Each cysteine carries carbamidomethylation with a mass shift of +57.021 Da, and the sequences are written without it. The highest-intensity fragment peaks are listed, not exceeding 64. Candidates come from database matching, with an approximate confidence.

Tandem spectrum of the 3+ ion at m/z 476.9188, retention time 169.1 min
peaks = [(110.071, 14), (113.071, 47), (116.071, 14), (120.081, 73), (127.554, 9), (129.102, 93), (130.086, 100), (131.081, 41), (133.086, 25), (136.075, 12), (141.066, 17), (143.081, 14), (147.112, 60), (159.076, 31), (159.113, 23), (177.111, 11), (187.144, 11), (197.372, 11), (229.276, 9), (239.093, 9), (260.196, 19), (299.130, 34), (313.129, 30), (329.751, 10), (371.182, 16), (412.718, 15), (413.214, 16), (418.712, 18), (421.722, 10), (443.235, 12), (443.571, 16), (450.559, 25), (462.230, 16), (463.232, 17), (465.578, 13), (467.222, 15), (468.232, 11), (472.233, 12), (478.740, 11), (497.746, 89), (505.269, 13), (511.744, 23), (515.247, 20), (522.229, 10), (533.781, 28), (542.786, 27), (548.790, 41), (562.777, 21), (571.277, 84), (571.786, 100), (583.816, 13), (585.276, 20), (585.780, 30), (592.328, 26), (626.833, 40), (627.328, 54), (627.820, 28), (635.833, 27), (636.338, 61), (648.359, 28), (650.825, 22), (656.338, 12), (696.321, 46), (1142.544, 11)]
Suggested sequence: GTSVLELVNAFIK with a calcium ion in place of two protons (+37.947 Da); the site is not settled
Estimated confidence: 40%
Measured neutral mass: 1427.735 Da
Assignments:
130.086 → y1-NH3
129.102 → y1-H2O
120.081 → imm(F)
147.112 → y1
627.328 → y11-NH3++
131.081 → a2
626.833 → y11-H2O++
159.076 → b2
533.781 → y9-H2O++
542.786 → y9++
635.833 → y11++
592.328 → y10++
260.196 → y2
141.066 → b2-H2O
583.816 → y10-NH3++

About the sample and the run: Enzymatic digestion was performed using trypsin. Setup: Q Exactive, HCD.